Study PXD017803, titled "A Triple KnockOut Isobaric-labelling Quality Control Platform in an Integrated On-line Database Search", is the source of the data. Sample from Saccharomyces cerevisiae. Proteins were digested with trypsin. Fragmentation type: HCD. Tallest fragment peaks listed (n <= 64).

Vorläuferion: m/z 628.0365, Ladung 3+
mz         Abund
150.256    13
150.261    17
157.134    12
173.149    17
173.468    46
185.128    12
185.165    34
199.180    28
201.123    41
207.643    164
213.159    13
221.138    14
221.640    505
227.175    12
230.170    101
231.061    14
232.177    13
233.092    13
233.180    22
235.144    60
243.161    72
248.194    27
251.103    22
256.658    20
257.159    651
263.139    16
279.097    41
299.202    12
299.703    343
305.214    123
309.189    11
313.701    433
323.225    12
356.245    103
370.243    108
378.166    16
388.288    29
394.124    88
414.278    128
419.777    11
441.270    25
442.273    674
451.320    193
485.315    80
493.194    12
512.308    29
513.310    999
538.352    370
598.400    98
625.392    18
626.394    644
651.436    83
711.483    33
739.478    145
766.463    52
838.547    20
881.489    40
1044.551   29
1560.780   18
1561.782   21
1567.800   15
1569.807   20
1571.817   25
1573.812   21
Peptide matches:
#1 (itraq8)-HALIVYDDLSK(itraq8) (0.99)
Modifications: an iTRAQ 8-plex tag on the N-terminus and an iTRAQ 8-plex tag on K11
Chemical formula: C72[13C]14H140N20[15N]2O24
Calculated monoisotopic mass: 1881.0821 Da
Precursor error: +2.9 ppm
Explained intensity: 83%
Bonds covered: 10 of 10
From protein: ATP synthase subunit alpha, mitochondrial (ATP1, P07251)
Species: Saccharomyces cerevisiae
Precursor neutral mass: 1881.088 Da
Order not shown by the fragments: none
Fragment annotation: AL-CO internal (157.134), AL internal (185.128), IV-CO internal (185.165), LI-CO internal (199.180), LS internal (201.123), IV internal (213.159), b1(2+) (221.640), LI internal (227.175), DD internal (231.061), VY-CO internal (235.144), YD-CO internal (251.103), b2(2+) (257.159), VY internal (263.139), YD internal (279.097), tag ion (305.214), b3(2+) (313.701), b4(2+) (370.243), VYD internal (378.166), YDD internal (394.124), a1 (414.278), b5(2+) (419.777), b1 (442.273), y1 (451.320), a2 (485.315), VYDD internal (493.194), b2 (513.310), y2 (538.352), a3 (598.400), b3 (626.394), y3 (651.436), a4 (711.483), b4 (739.478), y4 (766.463), b5 (838.547), y5 (881.489), y6 (1044.551)